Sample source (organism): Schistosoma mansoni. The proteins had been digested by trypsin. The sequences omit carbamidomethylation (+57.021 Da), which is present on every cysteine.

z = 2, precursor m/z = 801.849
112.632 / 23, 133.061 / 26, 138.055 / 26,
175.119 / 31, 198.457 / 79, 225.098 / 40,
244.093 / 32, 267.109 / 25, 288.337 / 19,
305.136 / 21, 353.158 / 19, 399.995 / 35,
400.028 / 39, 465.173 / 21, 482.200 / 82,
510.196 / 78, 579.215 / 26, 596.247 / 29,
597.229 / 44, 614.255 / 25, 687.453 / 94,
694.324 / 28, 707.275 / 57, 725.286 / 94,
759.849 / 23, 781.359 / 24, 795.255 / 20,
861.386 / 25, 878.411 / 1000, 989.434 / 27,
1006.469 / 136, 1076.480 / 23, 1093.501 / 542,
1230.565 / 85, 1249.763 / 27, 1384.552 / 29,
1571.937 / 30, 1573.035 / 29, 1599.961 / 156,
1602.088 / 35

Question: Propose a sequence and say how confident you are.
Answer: DQEHSQPSYNNQR
Match confidence: 0.99

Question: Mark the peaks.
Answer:
ion	m/z
y1	175.119
int. HS	225.098
b2	244.093
int. EH	267.109
int. HSQ	353.158
a4	482.200
b4	510.196
b5-H2O	579.215
b5	597.229
y5	694.324
b6-H2O	707.275
b6	725.286
y6	781.359
y7-NH3	861.386
y7	878.411
y8-NH3	989.434
y8	1006.469
y9-NH3	1076.480
y9	1093.501
y10	1230.565

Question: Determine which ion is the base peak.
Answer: m/z 878.411 is identified as y7, representing the last 7 residues (PSYNNQR), charge 1+.

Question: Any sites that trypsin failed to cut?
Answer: No site was missed.